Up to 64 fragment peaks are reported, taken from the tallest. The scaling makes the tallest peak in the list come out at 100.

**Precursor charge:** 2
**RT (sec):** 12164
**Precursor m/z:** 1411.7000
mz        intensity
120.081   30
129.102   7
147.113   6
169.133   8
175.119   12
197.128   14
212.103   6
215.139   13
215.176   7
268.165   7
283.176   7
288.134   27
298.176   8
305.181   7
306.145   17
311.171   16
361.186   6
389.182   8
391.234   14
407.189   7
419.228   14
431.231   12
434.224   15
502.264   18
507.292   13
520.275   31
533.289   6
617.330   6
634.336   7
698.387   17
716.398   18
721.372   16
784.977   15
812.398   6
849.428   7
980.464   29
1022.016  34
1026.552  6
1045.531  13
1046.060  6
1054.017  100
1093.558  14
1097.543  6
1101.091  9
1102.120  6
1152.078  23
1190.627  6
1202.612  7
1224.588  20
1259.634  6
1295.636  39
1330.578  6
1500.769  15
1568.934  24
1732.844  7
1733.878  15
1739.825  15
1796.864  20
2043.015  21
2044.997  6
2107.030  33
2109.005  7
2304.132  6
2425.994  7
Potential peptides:
- ASFITPVPGGVGPM[Oxidation]TVAMLMQSTVESAK	very high, 99%
Modifications: oxidation on M14; Elemental formula: C123H204N30O39S3; Calculated mass: 2821.4064 Da; Mass error: -7.4 ppm; Source protein: C-1-tetrahydrofolate synthase, cytoplasmic (MTHFD1, P11586); Protein's organism: Homo sapiens; Order taken from the database: A1-F3, P8-V11, P13-V16, S26-A27
Fragment annotation:
y(1) 147.113
y(3) 305.181
y(4) 434.224
y(5) 533.289
y(6) 634.336
y(7) 721.372
y(8) 849.428
y(9) 980.464
y(10) 1093.558
y(11) 1224.588
y(12) 1295.636
y(16) 1739.825
y(17) 1796.864
y(21) 2107.030
y(21)++ 1054.017
y(23)++ 1152.078
y(24)++ 1202.612
b(3) 306.145
b(4) 419.228
b(5) 520.275
b(6) 617.330
b(7) 716.398
b(11) 1026.552
y(1)-H2O 129.102
y(21)-CH4SO 2043.015
y(21)-CH4SO++ 1022.016
b(3)-H2O 288.134
b(5)-H2O 502.264
b(7)-H2O 698.387
a(4) 391.234
int(PV-CO) 169.133
int(PV) 197.128
int(PGG) 212.103
int(IT) 215.139
int(TPV) 298.176
int(VPGG) 311.171
int(PVPGGV) 507.292
immonium F 120.081

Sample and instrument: Material from Homo sapiens was analysed. The protein sample was treated with trypsin for digestion. Fragmentation: HCD.